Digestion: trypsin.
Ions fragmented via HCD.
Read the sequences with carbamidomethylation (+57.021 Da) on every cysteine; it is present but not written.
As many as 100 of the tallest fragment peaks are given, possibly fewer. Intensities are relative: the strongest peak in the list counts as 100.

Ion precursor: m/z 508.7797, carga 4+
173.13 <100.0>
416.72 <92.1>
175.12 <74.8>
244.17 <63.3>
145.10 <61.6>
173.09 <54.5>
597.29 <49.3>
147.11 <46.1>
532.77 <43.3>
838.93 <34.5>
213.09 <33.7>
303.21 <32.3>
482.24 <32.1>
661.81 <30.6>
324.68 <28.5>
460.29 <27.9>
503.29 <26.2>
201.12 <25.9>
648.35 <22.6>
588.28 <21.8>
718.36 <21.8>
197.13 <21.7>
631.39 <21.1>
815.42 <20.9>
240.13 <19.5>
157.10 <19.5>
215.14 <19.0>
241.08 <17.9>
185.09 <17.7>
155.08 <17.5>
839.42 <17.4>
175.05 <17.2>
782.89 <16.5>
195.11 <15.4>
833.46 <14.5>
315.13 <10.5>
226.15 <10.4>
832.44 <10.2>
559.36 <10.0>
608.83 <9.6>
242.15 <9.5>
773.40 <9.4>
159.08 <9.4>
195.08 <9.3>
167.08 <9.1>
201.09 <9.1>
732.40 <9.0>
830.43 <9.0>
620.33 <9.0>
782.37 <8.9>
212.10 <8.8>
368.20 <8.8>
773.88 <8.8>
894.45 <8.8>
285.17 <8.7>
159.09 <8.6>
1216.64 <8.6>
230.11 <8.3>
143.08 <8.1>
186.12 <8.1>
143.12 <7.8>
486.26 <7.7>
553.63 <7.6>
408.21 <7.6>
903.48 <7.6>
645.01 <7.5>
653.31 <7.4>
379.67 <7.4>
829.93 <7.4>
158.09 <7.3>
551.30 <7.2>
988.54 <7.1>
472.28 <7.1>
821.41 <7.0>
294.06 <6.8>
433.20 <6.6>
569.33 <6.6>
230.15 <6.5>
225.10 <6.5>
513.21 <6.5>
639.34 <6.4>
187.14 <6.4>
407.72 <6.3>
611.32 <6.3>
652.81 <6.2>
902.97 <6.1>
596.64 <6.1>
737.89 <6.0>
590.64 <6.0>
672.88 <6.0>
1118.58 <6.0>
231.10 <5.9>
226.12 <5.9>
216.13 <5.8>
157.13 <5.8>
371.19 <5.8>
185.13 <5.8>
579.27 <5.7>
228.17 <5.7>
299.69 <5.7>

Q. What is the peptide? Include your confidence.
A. VKKLQLEETMPSPYGRR - 0.99

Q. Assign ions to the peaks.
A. 158.09 (y1-NH3+), 175.12 (y1+), 228.17 (b2+), 324.68 (y5++), 368.20 (y6++), 371.19 (int. QLE), 407.72 (y7-H2O++), 408.21 (y7-NH3++), 416.72 (y7++), 482.24 (y8++), 532.77 (y9++), 551.30 (y4+), 588.28 (y10-H2O++), 597.29 (y10++), 645.01 (y16+++), 648.35 (y5+), 652.81 (y11-H2O++), 653.31 (y11-NH3++), 661.81 (y11++), 718.36 (y12++), 732.40 (b13-H2O++), 773.88 (y13-NH3++), 782.37 (y13++), 815.42 (y7-NH3+), 829.93 (y14-H2O++), 830.43 (y14-H2O++ iso1), 832.44 (y7+), 838.93 (y14++), 894.45 (y15-NH3++), 902.97 (y15++), 903.48 (y15++ iso1)

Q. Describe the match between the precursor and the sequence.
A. From the calculated m/z, 508.7807, an error of -1.9 ppm follows.

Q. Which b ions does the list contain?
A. b2.